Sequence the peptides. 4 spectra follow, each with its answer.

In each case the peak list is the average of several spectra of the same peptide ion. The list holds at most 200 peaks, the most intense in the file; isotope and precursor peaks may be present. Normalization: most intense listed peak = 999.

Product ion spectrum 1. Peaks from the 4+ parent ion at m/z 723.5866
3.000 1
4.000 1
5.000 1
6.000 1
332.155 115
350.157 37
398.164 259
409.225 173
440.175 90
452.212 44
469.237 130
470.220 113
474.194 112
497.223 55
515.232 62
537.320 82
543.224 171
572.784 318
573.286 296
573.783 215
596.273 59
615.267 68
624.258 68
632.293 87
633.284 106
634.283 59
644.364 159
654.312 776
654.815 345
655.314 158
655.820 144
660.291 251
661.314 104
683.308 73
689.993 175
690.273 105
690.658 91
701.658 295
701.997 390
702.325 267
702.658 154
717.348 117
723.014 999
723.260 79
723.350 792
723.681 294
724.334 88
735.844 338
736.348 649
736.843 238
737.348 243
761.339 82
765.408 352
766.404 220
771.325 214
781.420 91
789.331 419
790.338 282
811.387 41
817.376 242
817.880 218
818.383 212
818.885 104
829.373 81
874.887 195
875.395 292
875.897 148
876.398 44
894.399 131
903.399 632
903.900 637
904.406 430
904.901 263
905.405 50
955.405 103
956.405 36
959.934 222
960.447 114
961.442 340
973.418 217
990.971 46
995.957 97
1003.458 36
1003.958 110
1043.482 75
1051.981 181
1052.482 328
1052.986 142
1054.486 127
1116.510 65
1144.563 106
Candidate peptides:
  VSYFYEPSIGDYYYGQGHPMKPHR 0.99
Matched peaks: 409.225 y3 | 537.320 y4 | 765.408 y6 | 1144.563 y10 | 572.784 y10++ | 654.312 y11++ | 735.844 y12++ | 817.376 y13++ | 874.887 y14++ | 903.399 y15++ | 959.934 y16++ | 1003.458 y17++ | 1051.981 y18++ | 701.658 y18+++ | 1116.510 y19++ | 660.291 b5 | 789.331 b6 | 973.418 b8 | 894.399 y15-H2O++ | 1043.482 y18-NH3++ | 332.155 b3-H2O | 771.325 b6-H2O | 955.405 b8-H2O | 632.293 a5 | 761.339 a6 | 398.164 internal SYF | 440.175 internal FYE | 470.220 internal PSIGD | 474.194 internal YFY | 633.284 internal PSIGDY | 573.286 y10++ 13C | 573.783 y10++ 13C2 | 634.283 internal PSIGDY 13C | 654.815 y11++ 13C | 655.314 y11++ 13C2 | 655.820 y11++ 13C3 | 701.997 y18+++ 13C | 702.325 y18+++ 13C2 | 702.658 y18+++ 13C3 | 766.404 y6 13C | 790.338 b6 13C | 817.880 y13++ 13C | 818.383 y13++ 13C2 | 818.885 y13++ 13C3 | 875.395 y14++ 13C | 875.897 y14++ 13C2 | 876.398 y14++ 13C3 | 903.900 y15++ 13C | 904.406 y15++ 13C2 | 904.901 y15++ 13C3 | 956.405 b8-H2O 13C | 960.447 y16++ 13C | 1052.482 y18++ 13C | 1052.986 y18++ 13C2

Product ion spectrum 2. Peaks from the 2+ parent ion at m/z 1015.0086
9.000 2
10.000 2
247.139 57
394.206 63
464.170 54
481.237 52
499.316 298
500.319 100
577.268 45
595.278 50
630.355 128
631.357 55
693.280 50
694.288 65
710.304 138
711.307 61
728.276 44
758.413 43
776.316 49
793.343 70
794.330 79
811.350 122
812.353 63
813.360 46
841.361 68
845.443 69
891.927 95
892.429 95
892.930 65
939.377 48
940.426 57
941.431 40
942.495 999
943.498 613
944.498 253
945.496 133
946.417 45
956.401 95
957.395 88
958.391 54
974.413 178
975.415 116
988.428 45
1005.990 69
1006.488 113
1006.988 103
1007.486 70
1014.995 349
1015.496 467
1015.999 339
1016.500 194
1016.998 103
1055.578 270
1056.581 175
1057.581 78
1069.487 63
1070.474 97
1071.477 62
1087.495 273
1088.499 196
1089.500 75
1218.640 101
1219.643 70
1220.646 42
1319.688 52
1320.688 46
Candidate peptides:
  VFFSNDTYLPSQMPAALK 0.99
Matched peaks: 499.316 y5 | 630.355 y6 | 758.413 y7 | 845.443 y8 | 942.495 y9 | 1055.578 y10 | 1218.640 y11 | 1319.688 y12 | 891.927 y16++ | 247.139 b2 | 394.206 b3 | 481.237 b4 | 595.278 b5 | 710.304 b6 | 811.350 b7 | 974.413 b8 | 1087.495 b9 | 577.268 b5-H2O | 693.280 b6-NH3 | 793.343 b7-H2O | 794.330 b7-NH3 | 956.401 b8-H2O | 1069.487 b9-H2O | 1070.474 b9-NH3 | 946.417 a8 | 1005.990 prec-H2O++ | 1006.488 prec-NH3++ | 1014.995 prec++ | 464.170 internal FSND | 500.319 y5 13C | 631.357 y6 13C | 711.307 b6 13C | 812.353 b7 13C | 813.360 b7 13C2 | 892.429 y16++ 13C | 892.930 y16++ 13C2 | 943.498 y9 13C | 944.498 y9 13C2 | 945.496 y9 13C3 | 957.395 b8-H2O 13C | 958.391 b8-H2O 13C2 | 975.415 b8 13C | 1006.988 prec-NH3++ 13C | 1007.486 prec-NH3++ 13C2 | 1015.496 prec++ 13C | 1015.999 prec++ 13C2 | 1016.500 prec++ 13C3 | 1056.581 y10 13C | 1057.581 y10 13C2 | 1071.477 b9-NH3 13C | 1088.499 b9 13C | 1089.500 b9 13C2 | 1219.643 y11 13C | 1220.646 y11 13C2 | 1320.688 y12 13C

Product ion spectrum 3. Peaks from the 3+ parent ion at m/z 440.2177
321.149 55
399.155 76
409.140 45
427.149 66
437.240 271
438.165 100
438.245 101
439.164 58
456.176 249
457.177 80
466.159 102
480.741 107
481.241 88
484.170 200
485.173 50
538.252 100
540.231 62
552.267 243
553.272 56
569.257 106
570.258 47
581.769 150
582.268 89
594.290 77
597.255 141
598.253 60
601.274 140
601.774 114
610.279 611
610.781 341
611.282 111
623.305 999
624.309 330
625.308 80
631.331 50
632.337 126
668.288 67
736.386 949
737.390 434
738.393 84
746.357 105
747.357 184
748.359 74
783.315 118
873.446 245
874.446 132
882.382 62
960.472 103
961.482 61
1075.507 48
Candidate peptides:
  VGSDSHLADVYR 0.99
Matched peaks: 437.240 y3 | 552.267 y4 | 623.305 y5 | 736.386 y6 | 873.446 y7 | 960.472 y8 | 480.741 y8++ | 1075.507 y9 | 538.252 y9++ | 581.769 y10++ | 610.279 y11++ | 882.382 b9 | 321.149 y2-NH3 | 601.274 y11-H2O++ | 427.149 internal SDSH | 438.245 y3 13C | 481.241 y8++ 13C | 553.272 y4 13C | 582.268 y10++ 13C | 601.774 y11-H2O++ 13C | 610.781 y11++ 13C | 611.282 y11++ 13C2 | 624.309 y5 13C | 625.308 y5 13C2 | 737.390 y6 13C | 738.393 y6 13C2 | 874.446 y7 13C | 961.482 y8 13C

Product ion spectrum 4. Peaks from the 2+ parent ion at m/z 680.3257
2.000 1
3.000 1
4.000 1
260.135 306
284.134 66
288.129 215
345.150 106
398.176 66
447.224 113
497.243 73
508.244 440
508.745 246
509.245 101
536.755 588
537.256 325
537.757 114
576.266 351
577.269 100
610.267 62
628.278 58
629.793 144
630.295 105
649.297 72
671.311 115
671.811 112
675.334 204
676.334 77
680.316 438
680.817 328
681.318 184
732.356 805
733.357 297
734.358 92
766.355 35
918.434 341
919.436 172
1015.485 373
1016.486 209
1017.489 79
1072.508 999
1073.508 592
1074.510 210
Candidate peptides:
  TWGPWGVENGTR 0.99
Matched peaks: 447.224 y4 | 576.266 y5 | 675.334 y6 | 732.356 y7 | 918.434 y8 | 1015.485 y9 | 508.244 y9++ | 1072.508 y10 | 536.755 y10++ | 629.793 y11++ | 288.129 b2 | 345.150 b3 | 628.278 b5 | 610.267 b5-H2O | 766.355 b7-H2O | 260.135 a2 | 671.311 prec-H2O++ | 680.316 prec++ | 284.134 internal PW | 398.176 internal GPWG | 508.745 y9++ 13C | 509.245 y9++ 13C2 | 537.256 y10++ 13C | 537.757 y10++ 13C2 | 577.269 y5 13C | 630.295 y11++ 13C | 671.811 prec-H2O++ 13C | 676.334 y6 13C | 680.817 prec++ 13C | 681.318 prec++ 13C2 | 733.357 y7 13C | 734.358 y7 13C2 | 919.436 y8 13C | 1016.486 y9 13C | 1017.489 y9 13C2 | 1073.508 y10 13C | 1074.510 y10 13C2

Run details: The sample comes from Zea mays. The data were collected using CID fragmentation.